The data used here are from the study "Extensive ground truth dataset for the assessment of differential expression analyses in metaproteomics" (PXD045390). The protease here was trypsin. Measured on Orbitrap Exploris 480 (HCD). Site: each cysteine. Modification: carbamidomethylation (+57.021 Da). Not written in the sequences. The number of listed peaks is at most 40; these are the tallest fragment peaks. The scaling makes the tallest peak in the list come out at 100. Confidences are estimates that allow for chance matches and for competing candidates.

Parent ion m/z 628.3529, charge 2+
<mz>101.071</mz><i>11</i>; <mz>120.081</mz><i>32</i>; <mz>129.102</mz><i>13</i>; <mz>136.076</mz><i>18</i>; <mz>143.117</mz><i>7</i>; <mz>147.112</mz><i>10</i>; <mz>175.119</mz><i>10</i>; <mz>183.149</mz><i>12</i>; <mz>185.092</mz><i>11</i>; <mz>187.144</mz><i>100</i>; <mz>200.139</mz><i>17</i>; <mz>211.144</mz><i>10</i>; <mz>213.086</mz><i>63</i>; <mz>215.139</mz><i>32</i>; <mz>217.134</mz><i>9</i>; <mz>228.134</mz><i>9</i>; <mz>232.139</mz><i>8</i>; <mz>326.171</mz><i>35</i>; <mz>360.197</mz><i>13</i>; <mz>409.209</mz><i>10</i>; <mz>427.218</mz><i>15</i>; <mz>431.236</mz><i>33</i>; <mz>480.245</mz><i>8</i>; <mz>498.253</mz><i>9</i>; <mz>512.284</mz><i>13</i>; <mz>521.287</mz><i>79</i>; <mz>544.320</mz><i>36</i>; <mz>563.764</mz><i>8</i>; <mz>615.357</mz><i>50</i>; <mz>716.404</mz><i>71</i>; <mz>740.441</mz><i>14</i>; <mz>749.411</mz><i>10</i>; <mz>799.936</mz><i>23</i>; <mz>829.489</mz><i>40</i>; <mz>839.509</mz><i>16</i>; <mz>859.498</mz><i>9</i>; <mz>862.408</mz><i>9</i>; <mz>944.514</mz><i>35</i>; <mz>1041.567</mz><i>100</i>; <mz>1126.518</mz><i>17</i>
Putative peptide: TLPDLTALAQGR [very high]
Modifications: none | Calculated monoisotopic mass: 1254.6932 Da | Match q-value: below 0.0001 | Order not shown by the fragments: T1-L2
Matched peaks:
175.12,y1
232.14,y2
360.20,y3
431.24,y4
544.32,y5
615.36,y6
716.40,y7
829.49,y8
944.51,y9
1041.57,y10
521.29,y10^2+
215.14,b2
427.22,b4
512.28,y10-18^2+
409.21,b4-18
187.14,a2
183.15,internal-LP-28
185.09,internal-PD-28
211.14,internal-LP
213.09,internal-PD
326.17,internal-LPD
498.25,internal-PDLTA
101.07,immonium Q